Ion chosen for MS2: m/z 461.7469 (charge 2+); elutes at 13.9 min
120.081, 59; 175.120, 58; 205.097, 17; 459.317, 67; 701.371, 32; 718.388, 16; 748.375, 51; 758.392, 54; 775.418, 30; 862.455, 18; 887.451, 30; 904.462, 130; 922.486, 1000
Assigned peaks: 120.08: immonium F, 175.12: y(1), 205.10: b(2), 459.32: y(3), 701.37: y(6)-NH3, 748.38: b(7), 758.39: y(7)-NH3, 775.42: y(7), 922.49: precursor
Assignment: FGSGDRKR
Probability correct: 95%
Mods: none
Formula: C38H63N15O12
Calculated monoisotopic mass: 921.4781 Da
Bonds covered: 4 of 7
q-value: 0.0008
Observed mass: 921.479 Da

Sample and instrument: Species sampled: Homo sapiens. The sample: extract: MHC class I immunoprecipitated peptides. Proteolytic digestion was not part of the sample preparation. Measurements were performed with orbitrap as the instrument.